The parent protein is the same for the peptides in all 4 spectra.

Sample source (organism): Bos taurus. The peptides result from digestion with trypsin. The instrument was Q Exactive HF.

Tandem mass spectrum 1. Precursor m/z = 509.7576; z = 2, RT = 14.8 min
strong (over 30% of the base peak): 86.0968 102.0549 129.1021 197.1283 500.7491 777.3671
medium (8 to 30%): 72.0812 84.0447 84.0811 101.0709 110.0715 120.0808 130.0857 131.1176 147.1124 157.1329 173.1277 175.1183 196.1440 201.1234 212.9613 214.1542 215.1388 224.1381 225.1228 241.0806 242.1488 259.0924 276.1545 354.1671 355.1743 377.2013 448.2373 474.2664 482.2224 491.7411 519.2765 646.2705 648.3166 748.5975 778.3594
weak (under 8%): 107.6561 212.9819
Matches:
- QLEEAATEK (prob. 99%)
Assigned peaks:
ion	m/z
p-H2O++	500.7491
imm(L/I)	86.0968
y7	777.3671
y1-H2O	129.1021
imm(E)	102.0549
y6	648.3166
y1	147.1124
y5	519.2765
a2	214.1542
y4	448.2373
b2-NH3	225.1228
imm(K-NH3)	84.0811
y3	377.2013
b2	242.1488
imm(E-H2O)	84.0447
y1-NH3	130.0857
y2	276.1545
b2-H2O	224.1381
int. EE-H2O	241.0806
a1	101.0709
b4-H2O	482.2224
b3-NH3	354.1671
int. EE	259.0924

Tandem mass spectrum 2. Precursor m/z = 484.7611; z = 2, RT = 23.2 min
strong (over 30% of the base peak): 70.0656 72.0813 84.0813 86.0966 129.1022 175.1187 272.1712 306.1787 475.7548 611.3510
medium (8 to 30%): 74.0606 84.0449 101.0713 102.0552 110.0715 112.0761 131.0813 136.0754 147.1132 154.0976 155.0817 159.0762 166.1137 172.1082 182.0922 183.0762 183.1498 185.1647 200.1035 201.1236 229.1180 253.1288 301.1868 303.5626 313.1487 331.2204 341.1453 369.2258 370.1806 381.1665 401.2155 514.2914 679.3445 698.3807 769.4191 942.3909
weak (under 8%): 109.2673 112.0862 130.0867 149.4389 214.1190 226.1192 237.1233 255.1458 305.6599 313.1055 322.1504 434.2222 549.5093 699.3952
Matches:
- QAASPLEPR (prob. 99%)
Assigned peaks:
ion	m/z
y2	272.1712
p-H2O++	475.7548
imm(L/I)	86.0966
y5	611.3510
y1	175.1187
imm(P)	70.0656
y5++	306.1787
y7	769.4191
a2	172.1082
y6	698.3807
b2-H2O	182.0922
imm(E)	102.0552
imm(E-H2O)	84.0449
int. AS-CO	131.0813
b3-H2O	253.1288
a1	101.0713
y3	401.2155
b2	200.1035
int. AS	159.0762
b7-H2O	679.3445
b4-NH3	341.1453
b2-NH3	183.0762
imm(R-NH3)	112.0862
y2-NH3	255.1458

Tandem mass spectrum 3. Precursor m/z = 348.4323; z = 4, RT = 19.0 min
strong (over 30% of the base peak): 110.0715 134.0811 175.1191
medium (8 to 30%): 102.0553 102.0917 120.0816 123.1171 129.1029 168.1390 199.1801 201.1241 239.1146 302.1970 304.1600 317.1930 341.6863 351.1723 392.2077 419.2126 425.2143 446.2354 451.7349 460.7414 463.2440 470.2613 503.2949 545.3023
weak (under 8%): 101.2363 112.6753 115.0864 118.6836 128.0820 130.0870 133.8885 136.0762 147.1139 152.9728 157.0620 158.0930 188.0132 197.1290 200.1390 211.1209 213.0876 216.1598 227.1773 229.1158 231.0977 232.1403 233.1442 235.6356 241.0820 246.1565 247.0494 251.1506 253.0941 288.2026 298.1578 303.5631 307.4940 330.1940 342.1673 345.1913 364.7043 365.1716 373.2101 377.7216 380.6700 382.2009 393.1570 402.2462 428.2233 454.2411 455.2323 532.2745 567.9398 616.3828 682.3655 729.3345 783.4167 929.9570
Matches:
- VEELHTHVEAAR (prob. 99%)
Assigned peaks:
ion	m/z
imm(H)	110.0715
y1	175.1191
y4	446.2354
y3	317.1930
imm(E)	102.0553
y7++	392.2077
y5	545.3023
y8-H2O++	451.7349
y6++	341.6863
a2	201.1241
y8++	460.7414
y6	682.3655
y7	783.4167
y8+++	307.4940
y9+++	345.1913
y4-H2O	428.2233
y2	246.1565
b2	229.1158
y1-NH3	158.0930

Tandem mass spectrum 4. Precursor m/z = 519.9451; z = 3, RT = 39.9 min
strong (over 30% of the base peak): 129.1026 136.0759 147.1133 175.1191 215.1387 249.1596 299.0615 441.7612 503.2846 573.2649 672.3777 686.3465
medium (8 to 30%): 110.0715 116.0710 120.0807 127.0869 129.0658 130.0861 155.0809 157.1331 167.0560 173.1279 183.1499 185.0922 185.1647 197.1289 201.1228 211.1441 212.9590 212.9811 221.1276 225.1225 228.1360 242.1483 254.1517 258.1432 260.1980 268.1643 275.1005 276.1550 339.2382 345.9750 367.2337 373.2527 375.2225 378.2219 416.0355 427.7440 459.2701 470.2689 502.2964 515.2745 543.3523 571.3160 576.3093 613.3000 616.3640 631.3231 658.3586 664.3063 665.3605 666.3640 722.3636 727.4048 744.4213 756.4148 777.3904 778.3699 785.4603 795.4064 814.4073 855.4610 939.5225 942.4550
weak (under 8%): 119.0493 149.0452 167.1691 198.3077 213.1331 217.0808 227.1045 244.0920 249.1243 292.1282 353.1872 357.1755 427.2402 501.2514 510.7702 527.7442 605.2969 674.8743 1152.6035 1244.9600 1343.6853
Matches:
- ERDTALQQLGAVEK (prob. 99%)
Assigned peaks:
ion	m/z
y1-H2O	129.1026
y5	503.2846
b5	573.2649
b6	686.3465
y1	147.1133
y1-NH3	130.0861
y6	616.3640
b7	814.4073
y7	744.4213
b8	942.4550
y7-NH3	727.4048
y8-H2O++	427.7440
y3	375.2225
y8-NH3	855.4610
int. LGA	242.1483
y2	276.1550
y2-H2O	258.1432
int. GAV	228.1360
int. GAVE	357.1755

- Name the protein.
  Nuclear mitotic apparatus protein 1 (NUMA1, A0ABI0P0E9).